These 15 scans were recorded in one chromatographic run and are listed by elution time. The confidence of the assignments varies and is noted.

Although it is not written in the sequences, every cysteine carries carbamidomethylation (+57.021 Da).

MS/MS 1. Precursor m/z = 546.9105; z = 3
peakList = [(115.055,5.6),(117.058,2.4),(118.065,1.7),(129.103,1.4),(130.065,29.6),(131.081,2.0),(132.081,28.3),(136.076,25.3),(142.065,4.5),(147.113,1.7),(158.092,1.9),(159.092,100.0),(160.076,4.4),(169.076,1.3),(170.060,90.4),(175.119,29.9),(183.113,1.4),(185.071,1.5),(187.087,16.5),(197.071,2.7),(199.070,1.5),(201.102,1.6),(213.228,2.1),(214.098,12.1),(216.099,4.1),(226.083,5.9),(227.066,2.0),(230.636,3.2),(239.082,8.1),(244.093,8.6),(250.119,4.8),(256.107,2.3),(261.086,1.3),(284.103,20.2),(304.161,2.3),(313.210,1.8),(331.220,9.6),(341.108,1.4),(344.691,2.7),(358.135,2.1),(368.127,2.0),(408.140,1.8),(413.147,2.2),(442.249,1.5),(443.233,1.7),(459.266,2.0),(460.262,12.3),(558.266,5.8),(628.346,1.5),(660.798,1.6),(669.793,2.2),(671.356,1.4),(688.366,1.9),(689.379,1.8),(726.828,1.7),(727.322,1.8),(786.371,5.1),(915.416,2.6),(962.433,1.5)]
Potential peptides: {"WNENYEDIDERR": "very strong"}
Matched intensity: 51%
What each peak is: 159.092 is immonium W; 175.119 is y1; 136.076 is immonium Y; 284.103 is b2-NH3; 460.262 is y3; 331.220 is y2; 244.093 is NE internal; 226.083 is NE-H2O internal; 558.266 is y4-NH3; 786.371 is y6-NH3; 216.099 is NE-CO internal; 230.636 is y3++; 344.691 is y5++; 915.416 is y7-NH3; 413.147 is b3-NH3; 669.793 is y10++; 358.135 is NEN internal; 688.366 is y5; 158.092 is y1-NH3; 408.140 is YED internal; 313.210 is y2-H2O; 443.233 is y3-NH3; 726.828 is y11++; 660.798 is y10-H2O++; 442.249 is y3-H2O; 671.356 is y5-NH3

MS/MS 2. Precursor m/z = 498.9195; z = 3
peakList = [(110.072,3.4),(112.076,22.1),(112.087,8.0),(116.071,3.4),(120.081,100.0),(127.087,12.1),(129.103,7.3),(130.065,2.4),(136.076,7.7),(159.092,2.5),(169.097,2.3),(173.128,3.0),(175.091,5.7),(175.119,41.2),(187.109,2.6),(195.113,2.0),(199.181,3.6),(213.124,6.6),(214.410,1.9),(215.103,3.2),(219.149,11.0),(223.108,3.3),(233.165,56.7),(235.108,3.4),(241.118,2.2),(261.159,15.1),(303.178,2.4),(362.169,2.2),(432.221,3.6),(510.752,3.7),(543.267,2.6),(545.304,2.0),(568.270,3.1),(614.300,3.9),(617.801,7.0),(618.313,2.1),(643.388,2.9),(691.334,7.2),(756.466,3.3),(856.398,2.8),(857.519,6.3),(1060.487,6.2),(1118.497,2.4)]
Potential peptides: {"IFVDFNQANRDR": "strong"}
Matched intensity: 66%
What each peak is: 120.081 is immonium F; 233.165 is a2; 175.119 is y1; 261.159 is b2; 112.087 is immonium R-NH3; 691.334 is y11++; 617.801 is y10++; 614.300 is y5-NH3; 510.752 is y8++; 215.103 is VD internal; 568.270 is y9++; 856.398 is y7-NH3; 543.267 is y4-NH3; 187.109 is VD-CO internal; 1118.497 is y9-NH3; 362.169 is FVD internal

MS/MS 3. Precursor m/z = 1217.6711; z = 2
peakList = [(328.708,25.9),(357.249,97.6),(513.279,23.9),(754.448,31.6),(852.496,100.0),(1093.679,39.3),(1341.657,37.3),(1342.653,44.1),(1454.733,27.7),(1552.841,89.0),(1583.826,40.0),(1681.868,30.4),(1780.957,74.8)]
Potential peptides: {"LKQGDIVESGAGADIKPGNNLPLK": "weak"}
What each peak is: 852.496 is y8; 357.249 is y3; 1342.653 is b14 isotope; 1093.679 is y10; 1341.657 is b14; 754.448 is b7; 1454.733 is b15

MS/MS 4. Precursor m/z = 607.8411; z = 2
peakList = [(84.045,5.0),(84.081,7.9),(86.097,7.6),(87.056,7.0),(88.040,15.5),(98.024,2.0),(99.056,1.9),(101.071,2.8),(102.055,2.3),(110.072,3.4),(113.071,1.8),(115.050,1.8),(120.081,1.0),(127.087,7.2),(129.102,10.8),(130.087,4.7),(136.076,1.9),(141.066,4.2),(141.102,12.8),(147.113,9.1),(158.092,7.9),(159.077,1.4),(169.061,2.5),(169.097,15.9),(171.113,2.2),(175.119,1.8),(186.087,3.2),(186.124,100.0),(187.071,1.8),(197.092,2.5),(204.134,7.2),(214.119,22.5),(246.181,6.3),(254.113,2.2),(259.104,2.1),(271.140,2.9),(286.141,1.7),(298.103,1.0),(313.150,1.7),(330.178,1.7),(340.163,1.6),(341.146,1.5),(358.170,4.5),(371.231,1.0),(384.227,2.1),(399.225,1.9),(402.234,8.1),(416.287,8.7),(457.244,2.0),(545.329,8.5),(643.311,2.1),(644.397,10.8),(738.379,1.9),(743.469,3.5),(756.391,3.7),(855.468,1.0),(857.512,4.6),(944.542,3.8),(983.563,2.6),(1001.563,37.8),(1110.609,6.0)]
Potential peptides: {"NVGSNVVEGIVK": "very strong"}
Matched intensity: 70%
What each peak is: 186.124 is a2; 1001.563 is y10; 214.119 is b2; 129.102 is y1-H2O; 644.397 is y6; 147.113 is y1; 416.287 is y4; 545.329 is y5; 84.081 is immonium K-NH3; 86.097 is immonium L/I; 87.056 is a1; 246.181 is y2; 84.045 is immonium E-H2O; 130.087 is y1-NH3; 857.512 is y8; 358.170 is b4; 944.542 is y9; 743.469 is y7; 271.140 is b3; 169.061 is EG-H2O internal; 197.092 is b2-NH3; 102.055 is immonium E; 171.113 is GI internal; 254.113 is b3-NH3; 259.104 is GSN internal; 399.225 is VEGI internal; 187.071 is EG internal; 286.141 is VEG internal; 330.178 is a4; 340.163 is b4-H2O; 341.146 is b4-NH3; 159.077 is EG-CO internal

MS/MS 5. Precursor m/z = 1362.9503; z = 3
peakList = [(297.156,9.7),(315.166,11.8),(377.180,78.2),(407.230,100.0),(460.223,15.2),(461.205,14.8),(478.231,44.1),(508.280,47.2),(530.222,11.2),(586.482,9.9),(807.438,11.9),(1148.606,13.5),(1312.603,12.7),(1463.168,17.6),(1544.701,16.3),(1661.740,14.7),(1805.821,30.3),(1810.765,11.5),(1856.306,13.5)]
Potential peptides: {"YNVTSNSSFYSVDSEEGAWNTGREEEGGNLGNKTPYK": "weak"}
What each peak is: 407.230 is y3; 377.180 is b3; 508.280 is y4; 478.231 is b4; 460.223 is b4-H2O; 461.205 is b4-NH3; 1148.606 is y11; 807.438 is y7; 315.166 is NVT internal; 297.156 is NVT-H2O internal

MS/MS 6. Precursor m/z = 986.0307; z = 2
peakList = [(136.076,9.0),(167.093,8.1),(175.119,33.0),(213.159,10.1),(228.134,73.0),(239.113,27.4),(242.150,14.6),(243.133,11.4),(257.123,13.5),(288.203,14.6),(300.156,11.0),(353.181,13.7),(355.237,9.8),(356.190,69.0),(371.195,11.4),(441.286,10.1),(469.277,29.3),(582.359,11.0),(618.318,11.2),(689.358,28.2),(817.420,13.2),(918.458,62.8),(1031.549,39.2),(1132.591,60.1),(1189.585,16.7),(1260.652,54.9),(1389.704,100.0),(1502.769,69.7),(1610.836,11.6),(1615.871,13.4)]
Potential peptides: {"VQQLLEQTLTQANSEIR": "very strong"}
Matched intensity: 87%
What each peak is: 1389.704 is y12; 228.134 is b2; 1502.769 is y13; 356.190 is b3; 918.458 is y8; 1132.591 is y10; 1260.652 is y11; 1031.549 is y9; 175.119 is y1; 469.277 is b4; 689.358 is y6; 288.203 is y2; 242.150 is QL internal; 353.181 is LEQ-H2O internal; 257.123 is QQ internal; 1615.871 is y14; 817.420 is y7; 243.133 is LE internal; 371.195 is LEQ internal; 618.318 is y5; 582.359 is b5

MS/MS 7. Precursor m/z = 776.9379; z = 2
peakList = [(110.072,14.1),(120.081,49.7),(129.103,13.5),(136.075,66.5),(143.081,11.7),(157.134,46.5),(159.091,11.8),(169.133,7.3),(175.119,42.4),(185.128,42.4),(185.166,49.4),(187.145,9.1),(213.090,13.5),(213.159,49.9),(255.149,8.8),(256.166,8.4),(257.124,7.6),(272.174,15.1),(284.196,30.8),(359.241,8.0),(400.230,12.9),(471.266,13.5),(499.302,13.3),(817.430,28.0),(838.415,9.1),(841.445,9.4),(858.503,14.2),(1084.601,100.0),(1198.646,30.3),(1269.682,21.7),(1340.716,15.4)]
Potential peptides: {"VIAANPELELALGSR": "strong"}
Matched intensity: 61%
What each peak is: 1084.601 is y10; 213.159 is b2; 185.166 is a2; 157.134 is IA-CO internal; 175.119 is y1; 185.128 is IA internal; 284.196 is b3; 1198.646 is y11; 1269.682 is y12; 1340.716 is y13; 858.503 is y8; 143.081 is AA internal; 256.166 is IAA internal; 257.124 is AAN internal

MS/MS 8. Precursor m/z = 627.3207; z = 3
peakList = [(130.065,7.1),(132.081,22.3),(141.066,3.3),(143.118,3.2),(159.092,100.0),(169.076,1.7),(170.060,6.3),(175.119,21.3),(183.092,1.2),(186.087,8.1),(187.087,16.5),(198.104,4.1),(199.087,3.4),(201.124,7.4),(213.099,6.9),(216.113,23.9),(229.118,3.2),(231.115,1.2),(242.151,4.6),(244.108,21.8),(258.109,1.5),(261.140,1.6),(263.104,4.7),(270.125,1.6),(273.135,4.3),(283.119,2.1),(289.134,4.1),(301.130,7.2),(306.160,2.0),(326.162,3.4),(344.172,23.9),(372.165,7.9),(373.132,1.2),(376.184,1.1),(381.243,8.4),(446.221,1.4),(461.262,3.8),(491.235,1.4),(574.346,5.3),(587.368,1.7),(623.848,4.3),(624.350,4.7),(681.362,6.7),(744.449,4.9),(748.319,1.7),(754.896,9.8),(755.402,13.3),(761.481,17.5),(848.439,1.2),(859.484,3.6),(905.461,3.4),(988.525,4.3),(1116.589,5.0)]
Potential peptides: {"AGGWFDIQEDGILFRR": "strong"}
Matched intensity: 75%
What each peak is: 159.092 is immonium W; 216.113 is GW-CO internal; 344.172 is a4; 244.108 is GW internal; 175.119 is y1; 761.481 is y6; 755.402 is y12++ isotope; 754.896 is y12++; 381.243 is y6++; 186.087 is b3; 372.165 is b4; 201.124 is DI-CO internal; 301.130 is GGW internal; 681.362 is y11++; 574.346 is y4-NH3; 1116.589 is y9-NH3; 744.449 is y6-NH3; 263.104 is FD internal; 624.350 is y10++ isotope; 242.151 is IQ internal; 623.848 is y10++; 988.525 is y8-NH3; 461.262 is y3-NH3; 859.484 is y7-NH3; 229.118 is DI internal; 258.109 is QE internal; 376.184 is FDI internal

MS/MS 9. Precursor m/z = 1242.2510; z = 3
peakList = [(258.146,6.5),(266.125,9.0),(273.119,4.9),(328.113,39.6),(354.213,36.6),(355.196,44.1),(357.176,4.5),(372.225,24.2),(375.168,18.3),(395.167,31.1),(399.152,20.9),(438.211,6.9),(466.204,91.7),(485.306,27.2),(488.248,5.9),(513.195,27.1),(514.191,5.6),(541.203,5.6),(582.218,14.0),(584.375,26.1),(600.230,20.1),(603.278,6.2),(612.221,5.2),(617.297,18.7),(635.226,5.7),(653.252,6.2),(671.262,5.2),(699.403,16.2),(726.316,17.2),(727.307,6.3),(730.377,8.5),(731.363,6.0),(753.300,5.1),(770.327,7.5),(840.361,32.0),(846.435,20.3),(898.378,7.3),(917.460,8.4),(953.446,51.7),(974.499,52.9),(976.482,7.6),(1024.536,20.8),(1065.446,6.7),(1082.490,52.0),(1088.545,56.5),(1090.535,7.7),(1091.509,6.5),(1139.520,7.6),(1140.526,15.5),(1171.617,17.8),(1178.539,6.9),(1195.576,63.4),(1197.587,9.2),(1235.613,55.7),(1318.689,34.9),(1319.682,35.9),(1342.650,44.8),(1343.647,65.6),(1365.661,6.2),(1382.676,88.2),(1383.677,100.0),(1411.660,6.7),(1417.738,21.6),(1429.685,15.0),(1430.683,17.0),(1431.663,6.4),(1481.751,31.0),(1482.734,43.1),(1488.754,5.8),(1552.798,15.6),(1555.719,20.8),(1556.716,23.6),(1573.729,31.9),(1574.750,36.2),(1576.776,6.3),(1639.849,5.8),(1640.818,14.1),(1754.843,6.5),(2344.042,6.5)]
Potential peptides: {"AGHEAPYNIELFSGSPDDANSAVFFNGAM[+15.9949]DVLQPK": "very strong"}
Matched intensity: 80%
What each peak is: 1383.677 is y12 isotope; 466.204 is b5; 1382.676 is y12; 1343.647 is b12 isotope; 1195.576 is b11; 1088.545 is y10; 1235.613 is y11; 974.499 is y9; 1082.490 is b10; 953.446 is b9; 1342.650 is b12; 355.196 is y3-NH3; 328.113 is PDD internal; 354.213 is y3-H2O; 840.361 is b8; 1573.729 is b15; 395.167 is b4; 1481.751 is y13; 485.306 is y4; 513.195 is PDDAN internal; 584.375 is y5; 372.225 is y3; 1556.716 is b15-NH3; 399.152 is PDDA internal; 1024.536 is y10-CH4SO; 1555.719 is b15-H2O; 846.435 is y7; 600.230 is PDDANS internal; 617.297 is PYNIE internal; 375.168 is PYN internal; 1171.617 is y11-CH4SO; 726.316 is b7; 1430.683 is b13 isotope; 699.403 is y6; 1552.798 is y14; 1429.685 is b13; 266.125 is b3; 730.377 is PYNIEL internal; 917.460 is y8; 1139.520 is y22-H2O++; 1178.539 is b11-NH3; 438.211 is a5; 1065.446 is b10-NH3; 1411.660 is b13-H2O; 258.146 is SAV internal; 1431.663 is b28-NH3++; 1365.661 is y12-NH3; 488.248 is PYNI internal; 273.119 is ANS internal; 357.176 is NIE internal

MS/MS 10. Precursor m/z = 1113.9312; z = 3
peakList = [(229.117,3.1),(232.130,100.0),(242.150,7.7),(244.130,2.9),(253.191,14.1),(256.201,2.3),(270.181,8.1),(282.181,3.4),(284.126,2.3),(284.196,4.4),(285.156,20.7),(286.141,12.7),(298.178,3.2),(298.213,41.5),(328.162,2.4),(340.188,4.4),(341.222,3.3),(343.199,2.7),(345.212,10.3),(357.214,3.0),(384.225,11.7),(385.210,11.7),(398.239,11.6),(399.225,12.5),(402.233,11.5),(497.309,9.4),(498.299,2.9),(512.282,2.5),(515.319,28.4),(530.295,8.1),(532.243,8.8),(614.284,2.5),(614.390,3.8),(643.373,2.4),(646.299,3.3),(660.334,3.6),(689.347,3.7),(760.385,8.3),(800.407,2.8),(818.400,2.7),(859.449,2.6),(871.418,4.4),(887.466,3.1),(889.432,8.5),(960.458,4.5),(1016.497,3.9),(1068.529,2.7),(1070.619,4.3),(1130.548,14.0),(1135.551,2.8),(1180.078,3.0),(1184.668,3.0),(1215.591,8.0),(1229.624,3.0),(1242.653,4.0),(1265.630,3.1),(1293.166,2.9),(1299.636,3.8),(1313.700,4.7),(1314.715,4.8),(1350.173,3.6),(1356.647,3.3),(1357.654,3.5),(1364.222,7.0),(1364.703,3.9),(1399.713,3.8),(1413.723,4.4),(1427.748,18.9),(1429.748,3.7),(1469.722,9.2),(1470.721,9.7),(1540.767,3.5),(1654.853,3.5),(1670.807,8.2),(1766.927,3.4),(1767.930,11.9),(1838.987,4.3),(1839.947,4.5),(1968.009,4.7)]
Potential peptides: {"ALIPTFGEKLNENPELAEKSTEATAAVLGINV": "strong"}
Matched intensity: 54%
What each peak is: 232.130 is y2; 298.213 is b3; 515.319 is y5; 285.156 is GIN internal; 1427.748 is b13; 384.225 is y4-H2O; 385.210 is y4-NH3; 398.239 is LGIN internal; 402.233 is y4; 345.212 is y3; 270.181 is VLG internal; 242.150 is AAV internal; 1313.700 is b12; 284.196 is AVL internal; 340.188 is PEL internal; 1413.723 is y27-H2O++; 1070.619 is b10; 614.390 is y6; 660.334 is PTFGEK internal; 1766.927 is b16; 1184.668 is b11; 498.299 is y5-NH3; 244.130 is ATA internal; 343.199 is TAAV internal; 643.373 is b6

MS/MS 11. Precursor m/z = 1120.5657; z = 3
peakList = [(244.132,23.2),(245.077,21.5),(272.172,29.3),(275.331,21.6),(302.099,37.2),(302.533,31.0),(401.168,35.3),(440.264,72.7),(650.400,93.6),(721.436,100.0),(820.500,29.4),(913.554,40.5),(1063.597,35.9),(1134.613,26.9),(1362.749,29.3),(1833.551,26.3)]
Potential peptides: {"AGHDVVVAVSAM[+15.9949]GDTTDELLDLANEVAPIPAPR": "strong"}
Matched intensity: 67%
What each peak is: 721.436 is y7; 650.400 is y6; 440.264 is y4; 1063.597 is y10; 820.500 is y8; 272.172 is y2; 1362.749 is y13; 1134.613 is y11; 245.077 is DE internal

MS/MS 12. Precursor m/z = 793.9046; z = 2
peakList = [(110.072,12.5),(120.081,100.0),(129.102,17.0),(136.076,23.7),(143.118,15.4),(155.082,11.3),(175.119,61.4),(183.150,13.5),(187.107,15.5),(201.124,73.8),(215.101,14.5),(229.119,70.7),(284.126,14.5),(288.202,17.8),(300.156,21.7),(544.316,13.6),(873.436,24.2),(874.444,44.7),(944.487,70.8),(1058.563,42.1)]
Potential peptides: {"DLATEIAEEAGQLAR": "strong"}
Matched intensity: 50%
What each peak is: 201.124 is a2; 944.487 is y9; 229.119 is b2; 175.119 is y1; 873.436 is y8; 300.156 is b3; 544.316 is y5

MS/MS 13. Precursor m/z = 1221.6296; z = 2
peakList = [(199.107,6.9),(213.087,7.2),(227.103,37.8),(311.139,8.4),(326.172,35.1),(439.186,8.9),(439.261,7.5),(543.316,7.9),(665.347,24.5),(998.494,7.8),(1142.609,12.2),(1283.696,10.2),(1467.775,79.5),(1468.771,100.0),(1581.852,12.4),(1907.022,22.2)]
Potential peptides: {"YFPEPDLLPVEPSAELVEELR": "weak"}
What each peak is: 1468.771 is y13 isotope; 1467.775 is y13; 326.172 is PDL internal; 665.347 is PEPDLL internal; 1142.609 is y10; 311.139 is b2

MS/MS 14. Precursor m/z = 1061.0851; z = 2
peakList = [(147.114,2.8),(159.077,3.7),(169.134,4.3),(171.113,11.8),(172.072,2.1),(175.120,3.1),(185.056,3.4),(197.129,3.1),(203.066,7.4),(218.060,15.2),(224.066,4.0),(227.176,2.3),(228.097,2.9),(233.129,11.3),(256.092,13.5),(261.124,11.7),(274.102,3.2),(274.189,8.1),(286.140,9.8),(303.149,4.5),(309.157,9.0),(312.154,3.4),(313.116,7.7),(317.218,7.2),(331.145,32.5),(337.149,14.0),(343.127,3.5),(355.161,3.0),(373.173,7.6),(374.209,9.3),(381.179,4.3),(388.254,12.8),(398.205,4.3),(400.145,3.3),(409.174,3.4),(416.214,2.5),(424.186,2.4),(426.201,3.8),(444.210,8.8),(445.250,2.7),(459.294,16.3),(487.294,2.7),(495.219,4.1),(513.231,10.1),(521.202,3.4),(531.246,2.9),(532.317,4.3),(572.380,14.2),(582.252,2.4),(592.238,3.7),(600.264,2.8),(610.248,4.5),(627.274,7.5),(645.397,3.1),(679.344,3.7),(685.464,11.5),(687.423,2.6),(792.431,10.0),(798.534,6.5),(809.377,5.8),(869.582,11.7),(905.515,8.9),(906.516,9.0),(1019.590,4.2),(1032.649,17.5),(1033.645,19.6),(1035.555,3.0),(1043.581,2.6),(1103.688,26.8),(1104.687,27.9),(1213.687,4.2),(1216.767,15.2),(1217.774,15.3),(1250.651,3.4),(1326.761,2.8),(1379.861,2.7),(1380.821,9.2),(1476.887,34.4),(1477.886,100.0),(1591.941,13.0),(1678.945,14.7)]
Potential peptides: {"GIDSASNPYLAYALLLAAGLK": "very strong"}
Matched intensity: 45%
What each peak is: 1476.887 is y14; 1104.687 is y11 isotope; 1103.688 is y11; 1033.645 is y10 isotope; 1032.649 is y10; 459.294 is y5; 1217.774 is y12 isotope; 1216.767 is y12; 572.380 is y6; 256.092 is DSA-H2O internal; 388.254 is y4; 171.113 is b2; 869.582 is y9; 685.464 is y7; 513.231 is b6-H2O; 286.140 is b3; 374.209 is PYL internal; 444.210 is b5; 373.173 is b4; 627.274 is b7-H2O; 317.218 is y3; 426.201 is b5-H2O; 679.344 is PYLAYA internal; 274.102 is DSA internal; 355.161 is b4-H2O; 531.246 is b6; 147.114 is y1; 416.214 is a5

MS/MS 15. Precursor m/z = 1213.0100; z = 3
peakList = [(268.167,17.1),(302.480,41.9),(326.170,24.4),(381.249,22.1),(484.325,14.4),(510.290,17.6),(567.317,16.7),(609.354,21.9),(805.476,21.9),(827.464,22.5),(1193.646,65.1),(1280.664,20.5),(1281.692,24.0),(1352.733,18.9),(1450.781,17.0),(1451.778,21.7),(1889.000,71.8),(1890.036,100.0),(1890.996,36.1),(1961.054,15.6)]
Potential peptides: {"LELGPLAEVPAVLVEFAPEVIVASPGFSPSHPVIR": "weak"}
What each peak is: 1889.000 is y18; 1193.646 is y11; 326.170 is EVP internal; 381.249 is LGPL internal; 805.476 is y7; 1451.778 is y14 isotope; 1280.664 is y12; 510.290 is b5; 268.167 is LGP internal; 1450.781 is y14; 484.325 is y4

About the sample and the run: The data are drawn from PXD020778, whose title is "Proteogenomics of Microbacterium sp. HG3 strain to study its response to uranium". The material is from Microbacterium sp. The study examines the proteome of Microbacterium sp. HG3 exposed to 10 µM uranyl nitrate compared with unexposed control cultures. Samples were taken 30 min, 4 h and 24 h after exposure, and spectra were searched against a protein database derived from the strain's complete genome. The digest was prepared with trypsin. Instrument = Q Exactive HF.